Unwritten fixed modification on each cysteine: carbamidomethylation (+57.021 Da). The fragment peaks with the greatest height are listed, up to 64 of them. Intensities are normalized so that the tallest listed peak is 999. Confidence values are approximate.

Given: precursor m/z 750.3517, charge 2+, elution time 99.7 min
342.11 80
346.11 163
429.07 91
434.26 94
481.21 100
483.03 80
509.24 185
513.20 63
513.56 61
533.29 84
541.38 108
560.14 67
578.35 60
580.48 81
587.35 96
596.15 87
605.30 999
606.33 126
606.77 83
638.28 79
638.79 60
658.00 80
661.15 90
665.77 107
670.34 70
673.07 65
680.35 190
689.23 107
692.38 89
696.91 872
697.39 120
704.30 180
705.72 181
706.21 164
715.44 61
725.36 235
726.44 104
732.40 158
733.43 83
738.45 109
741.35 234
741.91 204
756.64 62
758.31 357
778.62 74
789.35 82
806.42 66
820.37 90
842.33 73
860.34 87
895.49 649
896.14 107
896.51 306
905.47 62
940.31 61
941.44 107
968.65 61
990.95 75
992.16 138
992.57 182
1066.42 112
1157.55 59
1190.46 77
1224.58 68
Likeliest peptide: SAEM[Oxidation]GISQFVASSVA
Probability correct: 90%
Modified residues: oxidation on M4
Elemental formula: C63H102N16O24S
Matched intensity: 30%
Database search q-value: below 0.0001
From protein: Coatomer subunit gamma (AB1Y20_008390, A0AB34IQC3)
Taxon: Prymnesium parvum
Order taken from the database: S1-I6, A11-S12, S13-A15
Peak assignments:
* 605.30 = b6
* 895.49 = y9
* 741.35 = prec-H2O++
* 680.35 = y7
* 606.33 = b6 iso1
* 1066.42 = b10
* 587.35 = b6-H2O
* 434.26 = y5
* 820.37 = b8
* 692.38 = b7
* 533.29 = y6
* 1224.58 = b12

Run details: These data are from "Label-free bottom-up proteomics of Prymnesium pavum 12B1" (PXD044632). Sample: Prymnesium parvum. The enzyme used for digestion was trypsin. Mass spectrometer Orbitrap Fusion, fragmentation CID. Fragment m/z values are accurate only to about 0.5.